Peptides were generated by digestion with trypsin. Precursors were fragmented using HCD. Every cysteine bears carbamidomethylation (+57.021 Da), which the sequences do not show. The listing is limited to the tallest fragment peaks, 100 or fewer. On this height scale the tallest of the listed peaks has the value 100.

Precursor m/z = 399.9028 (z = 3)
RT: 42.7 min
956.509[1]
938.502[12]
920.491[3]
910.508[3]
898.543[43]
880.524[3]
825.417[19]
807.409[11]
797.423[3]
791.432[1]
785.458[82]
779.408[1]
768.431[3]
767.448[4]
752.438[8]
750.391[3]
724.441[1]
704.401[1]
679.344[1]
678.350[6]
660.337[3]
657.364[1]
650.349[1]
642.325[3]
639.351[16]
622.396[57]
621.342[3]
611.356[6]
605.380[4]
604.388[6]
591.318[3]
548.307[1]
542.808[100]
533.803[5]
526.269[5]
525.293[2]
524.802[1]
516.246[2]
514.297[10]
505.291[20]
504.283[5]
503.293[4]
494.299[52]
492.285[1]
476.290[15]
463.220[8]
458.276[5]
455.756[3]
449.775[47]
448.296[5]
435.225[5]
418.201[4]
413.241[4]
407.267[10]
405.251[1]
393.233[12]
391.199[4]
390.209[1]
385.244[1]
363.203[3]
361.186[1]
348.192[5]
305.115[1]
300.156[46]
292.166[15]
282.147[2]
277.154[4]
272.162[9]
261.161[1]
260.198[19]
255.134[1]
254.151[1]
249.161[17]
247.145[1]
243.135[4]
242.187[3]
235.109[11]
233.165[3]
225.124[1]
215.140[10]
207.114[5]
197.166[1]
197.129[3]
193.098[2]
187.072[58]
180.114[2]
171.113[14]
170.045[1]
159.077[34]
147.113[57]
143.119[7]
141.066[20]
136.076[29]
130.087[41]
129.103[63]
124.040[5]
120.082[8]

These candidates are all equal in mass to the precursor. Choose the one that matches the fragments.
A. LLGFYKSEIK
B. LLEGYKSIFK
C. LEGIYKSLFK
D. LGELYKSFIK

Option D, LGELYKSFIK. The matched b and y ions number 4 for A, 10 for B, 14 for C and 17 for D.

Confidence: 99%
Ion assignments:
120.082	imm F
129.103	y1-H2O
130.087	y1-NH3
136.076	imm Y
143.119	a2
147.113	y1
159.077	internal-GE-CO
171.113	b2
187.072	internal-GE
207.114	internal-SF-CO
215.140	internal-EL-CO
225.124	internal-EL-H2O
233.165	internal-FI-CO
235.109	internal-SF
242.187	y2-H2O
243.135	internal-EL
249.161	internal-LY-CO
260.198	y2
261.161	internal-FI
272.162	a3
277.154	internal-LY
282.147	b3-H2O
292.166	internal-YK
300.156	b3
348.192	internal-SFI
363.203	internal-KSF
385.244	a4
393.233	y6^2
405.251	internal-LYK
407.267	y3
413.241	b4
449.775	y7^2
463.220	internal-GELY
476.290	y4-H2O
492.285	internal-LYKS
494.299	y4
505.291	y8-H2O^2
514.297	y8^2
526.269	internal-YKSF
533.803	y9-H2O^2
542.808	y9^2
604.388	y5-H2O
622.396	y5
704.401	b6
767.448	y6-H2O
768.431	y6-NH3
785.458	y6
791.432	b7
880.524	y7-H2O
898.543	y7
910.508	a8
920.491	b8-H2O
938.502	b8